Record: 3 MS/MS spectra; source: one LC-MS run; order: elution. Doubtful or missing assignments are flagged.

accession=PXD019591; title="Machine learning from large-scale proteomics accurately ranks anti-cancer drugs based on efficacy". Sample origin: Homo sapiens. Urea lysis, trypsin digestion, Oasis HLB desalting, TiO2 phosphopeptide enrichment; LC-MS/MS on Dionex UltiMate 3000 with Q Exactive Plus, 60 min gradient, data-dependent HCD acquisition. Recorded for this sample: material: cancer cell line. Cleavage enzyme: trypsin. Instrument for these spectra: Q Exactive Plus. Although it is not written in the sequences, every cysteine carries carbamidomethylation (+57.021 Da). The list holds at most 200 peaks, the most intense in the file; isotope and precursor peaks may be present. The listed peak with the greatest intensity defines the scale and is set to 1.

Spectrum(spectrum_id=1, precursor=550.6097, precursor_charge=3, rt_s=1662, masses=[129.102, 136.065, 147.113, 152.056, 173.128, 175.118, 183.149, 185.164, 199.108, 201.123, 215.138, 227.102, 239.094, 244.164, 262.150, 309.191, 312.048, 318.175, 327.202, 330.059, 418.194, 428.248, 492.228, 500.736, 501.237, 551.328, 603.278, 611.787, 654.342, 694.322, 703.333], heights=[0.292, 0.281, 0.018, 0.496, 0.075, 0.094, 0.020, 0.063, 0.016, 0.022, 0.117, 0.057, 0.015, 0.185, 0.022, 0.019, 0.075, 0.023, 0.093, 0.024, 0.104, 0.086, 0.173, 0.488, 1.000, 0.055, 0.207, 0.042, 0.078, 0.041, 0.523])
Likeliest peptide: KVEAPETNIDKT[Phospho]PK - 0.85; alternatively KVEAPET[Phospho]NIDKTPK - 0.05
Calculated mass: 1648.8073 Da
Matched intensity: 21%
Protein's organism: Homo sapiens
Peak assignments for the first candidate: y1-H2O at 129.102, y1 at 147.113, y2 at 244.164, y3-H3PO4 at 327.202, b4 at 428.248, y10-NH3++ at 603.278, y10++ at 611.787, b6 at 654.342

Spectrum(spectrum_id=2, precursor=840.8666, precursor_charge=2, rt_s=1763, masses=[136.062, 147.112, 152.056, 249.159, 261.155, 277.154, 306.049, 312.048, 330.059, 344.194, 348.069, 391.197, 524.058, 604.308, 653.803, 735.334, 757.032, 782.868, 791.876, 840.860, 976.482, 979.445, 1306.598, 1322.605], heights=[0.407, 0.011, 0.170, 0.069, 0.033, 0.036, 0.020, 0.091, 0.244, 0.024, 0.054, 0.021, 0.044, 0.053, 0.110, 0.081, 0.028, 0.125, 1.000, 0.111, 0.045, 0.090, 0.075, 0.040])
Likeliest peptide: LYNSEESRPYT[Phospho]NK - 0.98
Calculated mass: 1679.7192 Da
Matched intensity: 60%
Protein's organism: Homo sapiens
Peak assignments: y1 at 147.112, a2 at 249.159, y2 at 261.155, b2 at 277.154, y3-H3PO4 at 344.194, b3 at 391.197, y5-H3PO4 at 604.308, y11-H3PO4++ at 653.803, y12-H3PO4++ at 735.334, prec-H3PO4++ at 791.876, prec++ at 840.860, y8-H3PO4 at 976.482, b8 at 979.445, y11-H3PO4 at 1306.598, b11-H3PO4 at 1322.605

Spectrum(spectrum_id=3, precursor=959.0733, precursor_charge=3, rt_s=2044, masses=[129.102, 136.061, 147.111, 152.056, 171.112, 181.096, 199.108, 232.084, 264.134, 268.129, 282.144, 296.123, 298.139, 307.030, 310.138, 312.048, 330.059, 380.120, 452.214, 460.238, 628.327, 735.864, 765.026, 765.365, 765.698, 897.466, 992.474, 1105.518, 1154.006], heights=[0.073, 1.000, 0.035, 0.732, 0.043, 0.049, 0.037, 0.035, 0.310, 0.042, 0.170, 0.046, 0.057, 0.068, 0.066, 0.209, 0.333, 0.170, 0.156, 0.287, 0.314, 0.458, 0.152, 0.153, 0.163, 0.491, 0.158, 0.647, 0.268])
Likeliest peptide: TS[Phospho]PTTPEASATNS[Phospho]PCTSKPATPAPSEK - 0.35; alternatively TS[Phospho]PTTPEAS[Phospho]ATNSPCTSKPATPAPSEK - 0.15; alternatively TSPTT[Phospho]PEASATNS[Phospho]PCTSKPATPAPSEK - 0.10; alternatively TS[Phospho]PTTPEASAT[Phospho]NSPCTSKPATPAPSEK - 0.05
Peak assignments for the first candidate: y1-H2O at 129.102, y1 at 147.111, b3-H3PO4 at 268.129, int. PEA at 298.139, y4 at 460.238, y6 at 628.327, y14++ at 735.864, y9 at 897.466, y20-H3PO4++ at 992.474, y22-H3PO4++ at 1105.518